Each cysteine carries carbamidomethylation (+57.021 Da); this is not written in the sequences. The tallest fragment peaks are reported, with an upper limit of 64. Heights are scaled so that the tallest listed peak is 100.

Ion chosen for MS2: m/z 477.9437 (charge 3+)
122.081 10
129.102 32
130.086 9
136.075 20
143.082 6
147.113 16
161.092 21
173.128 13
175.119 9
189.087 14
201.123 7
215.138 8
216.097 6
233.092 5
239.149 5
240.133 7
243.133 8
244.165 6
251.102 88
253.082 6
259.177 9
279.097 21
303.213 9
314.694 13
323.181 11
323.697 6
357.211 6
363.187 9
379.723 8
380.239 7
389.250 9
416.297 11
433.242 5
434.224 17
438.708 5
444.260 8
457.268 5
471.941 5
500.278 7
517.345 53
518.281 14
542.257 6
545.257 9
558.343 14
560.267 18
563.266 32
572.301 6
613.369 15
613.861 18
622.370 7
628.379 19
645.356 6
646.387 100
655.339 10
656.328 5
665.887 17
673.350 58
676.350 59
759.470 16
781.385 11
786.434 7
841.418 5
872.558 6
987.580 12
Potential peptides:
* TSQKDLIETIRK [secure, 99%]
PTMs: none
Theoretical neutral mass: 1430.8093 Da
Share of listed intensity explained: 59%
Bonds covered: 11 of 11
Protein: ATP synthase subunit alpha (ATP5A1, A0A2B4T1C4)
Species: Stylophora pistillata
Precursor neutral mass: 1430.809 Da
Stretches of unproven order: none
Identified fragments:
122.081 10 ?
129.102 32 y1-H2O
130.086 9 y1-NH3
136.075 20 ?
143.082 6 ?
147.113 16 y1
161.092 21 a2
173.128 13 ?
175.119 9 ?
189.087 14 b2
201.123 7 ?
215.138 8 internal TI
216.097 6 internal SQ
233.092 5 ?
239.149 5 ?
240.133 7 ?
243.133 8 internal IE
244.165 6 ?
251.102 88 ?
253.082 6 ?
259.177 9 y4 2+
279.097 21 ?
303.213 9 y2
314.694 13 y5-H2O 2+
323.181 11 ?
323.697 6 y5 2+
357.211 6 internal KDL
363.187 9 ?
379.723 8 ?
380.239 7 y6 2+
389.250 9 ?
416.297 11 y3
433.242 5 ?
434.224 17 ?
438.708 5 ?
444.260 8 y11 3+
457.268 5 internal LIET
471.941 5 precursor-H2O 3+
500.278 7 internal ETIR
517.345 53 y4
518.281 14 ?
542.257 6 b5-H2O
545.257 9 ?
558.343 14 y9 2+
560.267 18 b5
563.266 32 ?
572.301 6 ?
613.369 15 y10-H2O 2+
613.861 18 y10-NH3 2+
622.370 7 y10 2+
628.379 19 y5-H2O
645.356 6 a6
646.387 100 y5
655.339 10 b6-H2O
656.328 5 b6-NH3
665.887 17 y11 2+
673.350 58 b6
676.350 59 ?
759.470 16 y6
781.385 11 ?
786.434 7 b7
841.418 5 ?
872.558 6 y7
987.580 12 y8

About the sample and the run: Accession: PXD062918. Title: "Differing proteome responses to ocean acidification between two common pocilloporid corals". The sample was prepared from Stylophora pistillata. Conditions of this sample: material: whole body tissue; treatment: seawater pCO2 ~940 ppm; time: 62 days; medium: seawater at 28 C; method: Q Exactive HF, label-free. The protease used was trypsin. Fragmentation type: HCD.